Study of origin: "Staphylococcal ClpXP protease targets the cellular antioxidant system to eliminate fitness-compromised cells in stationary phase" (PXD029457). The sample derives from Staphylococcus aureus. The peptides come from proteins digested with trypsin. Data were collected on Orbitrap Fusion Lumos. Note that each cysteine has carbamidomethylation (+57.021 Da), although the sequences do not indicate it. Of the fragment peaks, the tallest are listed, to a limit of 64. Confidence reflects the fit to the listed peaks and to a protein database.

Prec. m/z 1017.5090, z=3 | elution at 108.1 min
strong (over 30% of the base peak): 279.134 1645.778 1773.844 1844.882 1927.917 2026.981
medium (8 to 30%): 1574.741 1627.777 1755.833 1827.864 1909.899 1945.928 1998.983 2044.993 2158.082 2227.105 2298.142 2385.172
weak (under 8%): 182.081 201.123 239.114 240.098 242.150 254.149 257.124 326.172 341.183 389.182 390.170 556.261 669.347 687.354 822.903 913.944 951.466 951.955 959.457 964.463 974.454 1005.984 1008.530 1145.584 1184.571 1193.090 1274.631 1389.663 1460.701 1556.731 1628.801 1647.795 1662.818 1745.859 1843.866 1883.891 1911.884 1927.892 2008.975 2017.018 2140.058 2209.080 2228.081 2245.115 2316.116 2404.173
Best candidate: ETLETLIAHHEDANAQATVLSASIQQPY
Certainty: 0.99
Theoretical neutral mass: 3049.4993 Da; Matched intensity: 82%; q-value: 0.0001; From protein: Bifunctional protein GlmU (glmU, Q99WA4); Organism: Staphylococcus aureus; Cleavage: one end was not made by the enzyme; Order not shown by the fragments: E1-L6, I7-H9, S23-Q26
Annotated peaks:
182.08 y(1)
279.13 y(2)
687.35 b(6)
1008.53 b(9)
1145.58 b(10)
1274.63 b(11)
1389.66 b(12)
1460.70 b(13)
1574.74 b(14)
1645.78 b(15)
1773.84 b(16)
1844.88 b(17)
1945.93 b(18)
2044.99 b(19)
2158.08 b(20)
2245.12 b(21)
2316.12 b(22)
389.18 y(3)-18
390.17 y(3)-17
326.17 b(3)-18
556.26 b(5)-18
669.35 b(6)-18
1556.73 b(14)-18
1627.78 b(15)-18
1755.83 b(16)-18
1827.86 b(17)-17
913.94 b(17)-18^2
1927.92 b(18)-18
964.46 b(18)-18^2
2026.98 b(19)-18
2140.06 b(20)-18
2227.11 b(21)-18
2228.08 b(21)-17
2298.14 b(22)-18
2385.17 b(23)-18
1193.09 b(23)-18^2
201.12 int TV
242.15 int IQ
257.12 int QQ